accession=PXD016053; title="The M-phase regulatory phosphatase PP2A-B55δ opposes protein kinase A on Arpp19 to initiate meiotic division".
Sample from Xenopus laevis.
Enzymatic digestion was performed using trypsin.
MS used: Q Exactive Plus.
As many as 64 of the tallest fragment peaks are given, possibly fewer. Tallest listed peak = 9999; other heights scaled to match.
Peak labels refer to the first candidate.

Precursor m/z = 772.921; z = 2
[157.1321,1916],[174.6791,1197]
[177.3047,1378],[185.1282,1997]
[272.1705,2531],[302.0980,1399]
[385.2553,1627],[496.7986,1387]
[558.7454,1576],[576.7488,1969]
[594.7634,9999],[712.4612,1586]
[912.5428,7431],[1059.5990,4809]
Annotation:
| m/z | ion |
|---|---|
| 272.1705 | y2 +PR |
| 385.2553 | y3 +L |
| 712.4612 | y6 +TIL |
| 912.5428 | y8 +AE |
| 1059.5990 | y9 +F |
| 185.1282 | b2 +LA |
| 157.1321 | a2 |
| 302.0980 | int. DGE |
Candidate: LADGEFAETILLPR
Reliability: 90%
Alternatives: none found
PTMs: none
Calculated monoisotopic mass: 1543.8246 Da
Bond coverage: 6 of 13
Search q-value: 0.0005
Observed mass: 1543.827 Da
Residues whose order the peaks leave open: L1-A2, D3-E5, A7-E8, T9-L11, P13-R14